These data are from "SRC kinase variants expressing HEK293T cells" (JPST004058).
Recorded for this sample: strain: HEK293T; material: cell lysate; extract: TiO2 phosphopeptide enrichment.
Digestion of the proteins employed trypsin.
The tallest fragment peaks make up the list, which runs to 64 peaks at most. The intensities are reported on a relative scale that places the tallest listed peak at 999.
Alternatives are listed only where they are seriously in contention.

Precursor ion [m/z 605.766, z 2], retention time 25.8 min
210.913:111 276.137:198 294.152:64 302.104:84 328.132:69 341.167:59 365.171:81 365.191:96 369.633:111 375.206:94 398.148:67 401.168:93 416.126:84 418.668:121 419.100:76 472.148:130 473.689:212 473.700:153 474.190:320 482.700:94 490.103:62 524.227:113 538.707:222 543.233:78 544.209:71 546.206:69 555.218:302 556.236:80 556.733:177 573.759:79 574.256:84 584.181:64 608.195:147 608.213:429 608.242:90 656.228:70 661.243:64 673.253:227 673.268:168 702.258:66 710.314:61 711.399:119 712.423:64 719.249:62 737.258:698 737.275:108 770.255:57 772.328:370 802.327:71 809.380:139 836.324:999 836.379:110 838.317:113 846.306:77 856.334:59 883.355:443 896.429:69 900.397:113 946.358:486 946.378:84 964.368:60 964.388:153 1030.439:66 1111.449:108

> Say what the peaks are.
294.152 = y2, 365.191 = y3, 608.213 = y4, 737.258 = y5, 836.324 = y6, 418.668 = y6++, 964.388 = y7, 482.700 = y7++, 1111.449 = y8, 556.236 = y8++, 375.206 = b3, 276.137 = y2-H2O, 719.249 = y5-H2O, 772.328 = y6-CH4SO, 946.378 = y7-H2O, 473.689 = y7-H2O++, 474.190 = y7-NH3++, 472.148 = VEY(ph) internal

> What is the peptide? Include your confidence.
* VFQVEY(ph)AM(ox)K, very strong

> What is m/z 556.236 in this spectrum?
Identity of m/z 556.236: y8++ - the last 8 residues (FQVEYAMK), charge 2+.

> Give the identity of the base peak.
You are looking at y6 at m/z 836.324, which corresponds to the last 6 residues (VEYAMK), charge 1+.